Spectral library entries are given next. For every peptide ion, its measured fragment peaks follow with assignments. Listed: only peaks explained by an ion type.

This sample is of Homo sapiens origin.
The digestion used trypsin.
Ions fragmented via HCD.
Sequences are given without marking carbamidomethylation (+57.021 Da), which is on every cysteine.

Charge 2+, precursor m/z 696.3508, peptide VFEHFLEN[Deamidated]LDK
BEGIN PEAKS
110.072 (rel. int. 51) "imm(H)"
120.082 (rel. int. 92) "imm(F)"
129.103 (rel. int. 56) "y1-H2O"
130.087 (rel. int. 42) "y1-NH3"
147.114 (rel. int. 63) "y1"
201.125 (rel. int. 12) "int. N[Deamidated]L-CO"
219.150 (rel. int. 73) "a2"
229.119 (rel. int. 8) "int. N[Deamidated]L"
244.130 (rel. int. 10) "y2-H2O"
247.146 (rel. int. 31) "b2"
249.100 (rel. int. 39) "int. EH-H2O"
262.141 (rel. int. 76) "y2"
267.110 (rel. int. 34) "int. EH"
285.136 (rel. int. 42) "int. HF"
344.150 (rel. int. 8) "int. N[Deamidated]LD"
375.226 (rel. int. 90) "y3"
396.168 (rel. int. 16) "int. FEH-H2O"
414.178 (rel. int. 38) "int. FEH"
485.252 (rel. int. 32) "a4"
490.255 (rel. int. 100) "y4"
508.757 (rel. int. 50) "y8++"
513.247 (rel. int. 42) "b4"
564.275 (rel. int. 15) "y9-H2O++"
601.290 (rel. int. 16) "y5-H2O"
619.296 (rel. int. 14) "y5"
646.820 (rel. int. 14) "y10++"
660.318 (rel. int. 28) "b5"
732.380 (rel. int. 55) "y6"
773.401 (rel. int. 15) "b6"
879.451 (rel. int. 71) "y7"
902.447 (rel. int. 18) "b7"
1016.509 (rel. int. 42) "y8"
1017.485 (rel. int. 36) "b8"
END PEAKS
Match confidence: 0.99